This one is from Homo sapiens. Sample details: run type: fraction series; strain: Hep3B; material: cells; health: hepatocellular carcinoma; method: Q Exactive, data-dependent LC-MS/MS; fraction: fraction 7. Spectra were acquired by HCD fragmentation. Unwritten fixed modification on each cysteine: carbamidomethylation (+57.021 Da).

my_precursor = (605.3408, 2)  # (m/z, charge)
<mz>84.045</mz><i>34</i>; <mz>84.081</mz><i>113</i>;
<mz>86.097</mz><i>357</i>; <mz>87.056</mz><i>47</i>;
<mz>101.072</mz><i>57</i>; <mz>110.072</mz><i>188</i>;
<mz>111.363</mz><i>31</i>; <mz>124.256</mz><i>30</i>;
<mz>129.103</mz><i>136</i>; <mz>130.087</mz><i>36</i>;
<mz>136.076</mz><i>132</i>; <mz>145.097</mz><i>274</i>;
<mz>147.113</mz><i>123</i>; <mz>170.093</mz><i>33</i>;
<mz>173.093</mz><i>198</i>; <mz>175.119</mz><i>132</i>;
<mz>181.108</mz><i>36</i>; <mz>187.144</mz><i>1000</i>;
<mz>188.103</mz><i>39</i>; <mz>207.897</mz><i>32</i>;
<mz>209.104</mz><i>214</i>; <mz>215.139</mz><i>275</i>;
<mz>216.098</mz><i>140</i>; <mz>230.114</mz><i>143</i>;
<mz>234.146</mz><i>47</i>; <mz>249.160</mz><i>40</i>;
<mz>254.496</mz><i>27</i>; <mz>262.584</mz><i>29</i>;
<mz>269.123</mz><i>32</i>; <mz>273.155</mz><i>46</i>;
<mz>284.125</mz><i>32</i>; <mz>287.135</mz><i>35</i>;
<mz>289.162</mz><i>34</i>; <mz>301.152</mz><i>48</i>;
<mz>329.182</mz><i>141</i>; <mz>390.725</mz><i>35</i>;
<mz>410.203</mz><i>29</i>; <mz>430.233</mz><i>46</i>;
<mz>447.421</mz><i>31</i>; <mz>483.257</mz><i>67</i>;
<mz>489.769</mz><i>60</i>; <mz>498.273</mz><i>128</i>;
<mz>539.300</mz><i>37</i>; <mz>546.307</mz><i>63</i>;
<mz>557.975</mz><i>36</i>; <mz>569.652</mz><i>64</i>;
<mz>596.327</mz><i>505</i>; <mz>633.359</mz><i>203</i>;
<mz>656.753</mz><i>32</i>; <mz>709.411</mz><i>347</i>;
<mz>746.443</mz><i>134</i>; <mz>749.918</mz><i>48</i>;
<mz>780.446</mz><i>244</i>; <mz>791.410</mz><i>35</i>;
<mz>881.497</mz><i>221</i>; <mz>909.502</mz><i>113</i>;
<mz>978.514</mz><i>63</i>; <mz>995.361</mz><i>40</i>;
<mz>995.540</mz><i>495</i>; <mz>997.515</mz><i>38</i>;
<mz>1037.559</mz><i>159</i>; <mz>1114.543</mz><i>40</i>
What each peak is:
175.119	y1 +R
289.162	y2 +N
539.300	y4 +HI
596.327	y5 +G
709.411	y6 +I
780.446	y7 +A
390.725	y7++
881.497	y8 +T
995.540	y9 +N
498.273	y9++
215.139	b2 +TI
329.182	b3 +N
430.233	b4 +T
978.514	y9-NH3
546.307	y10-NH3++
483.257	b5-H2O
791.410	b8-NH3
187.144	a2
145.097	int(TA-CO)
173.093	int(TA)
188.103	int(NT-CO)
216.098	int(NT)
269.123	int(NTA-H2O)
287.135	int(NTA)
86.097	L/I immonium
87.056	N immonium
110.072	H immonium
Proposed sequence: TINTAIGHINR
P(correct): 99%
Matched intensity: 68%; Bonds covered: 8 of 10; Measured neutral mass: 1208.667 Da; Order taken from the database: T1-I2, H8-I9